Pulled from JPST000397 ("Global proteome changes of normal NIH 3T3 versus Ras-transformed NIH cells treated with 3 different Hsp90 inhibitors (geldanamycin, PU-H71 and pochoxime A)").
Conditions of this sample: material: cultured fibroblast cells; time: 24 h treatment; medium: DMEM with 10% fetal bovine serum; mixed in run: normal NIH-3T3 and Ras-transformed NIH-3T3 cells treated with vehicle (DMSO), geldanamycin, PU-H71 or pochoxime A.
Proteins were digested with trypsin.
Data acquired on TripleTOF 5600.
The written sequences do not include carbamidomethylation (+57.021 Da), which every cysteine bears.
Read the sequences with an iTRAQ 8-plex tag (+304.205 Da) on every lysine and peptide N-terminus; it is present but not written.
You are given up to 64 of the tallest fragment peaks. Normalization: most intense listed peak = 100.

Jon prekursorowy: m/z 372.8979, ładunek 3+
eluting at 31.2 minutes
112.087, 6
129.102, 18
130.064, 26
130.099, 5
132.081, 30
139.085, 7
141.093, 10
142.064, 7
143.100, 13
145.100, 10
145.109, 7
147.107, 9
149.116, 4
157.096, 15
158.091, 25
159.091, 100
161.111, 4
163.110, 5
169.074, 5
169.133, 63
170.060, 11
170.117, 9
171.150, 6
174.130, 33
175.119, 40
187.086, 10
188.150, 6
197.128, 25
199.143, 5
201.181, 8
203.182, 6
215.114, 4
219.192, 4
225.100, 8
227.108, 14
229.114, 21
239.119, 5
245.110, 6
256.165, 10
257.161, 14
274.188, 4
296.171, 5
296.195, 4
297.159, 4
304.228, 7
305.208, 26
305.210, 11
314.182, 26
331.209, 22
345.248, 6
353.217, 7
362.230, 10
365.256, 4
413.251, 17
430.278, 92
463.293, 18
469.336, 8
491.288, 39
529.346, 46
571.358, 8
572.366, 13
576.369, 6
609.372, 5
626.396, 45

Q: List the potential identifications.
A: WPVVGVR
Confidence: 99%
Other possibilities: none close

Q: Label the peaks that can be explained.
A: 112.09: imm. R-NH3 | 129.10: VG-CO internal | 157.10: VG internal | 158.09: y1-NH3 | 159.09: imm. W | 169.13: PV-CO internal | 171.15: VV-CO internal | 175.12: y1 | 197.13: PV internal | 199.14: VV internal | 256.17: VVG internal | 257.16: y2-NH3 | 274.19: y2 | 296.20: PVV internal | 305.21: intact tag | 314.18: y3-NH3 | 331.21: y3 | 353.22: PVVG internal | 413.25: y4-NH3 | 430.28: y4 | 463.29: a1 | 491.29: b1 | 529.35: y5 | 609.37: y6-NH3 | 626.40: y6

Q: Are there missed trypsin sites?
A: None were missed.

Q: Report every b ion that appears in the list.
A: b1.

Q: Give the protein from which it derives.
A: Glycerol-3-phosphate dehydrogenase, mitochondrial (Gpd2, Q64521), residues 519 to 525.

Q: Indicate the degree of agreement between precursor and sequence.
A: A theoretical m/z of 372.8992 puts the error at -3.5 ppm.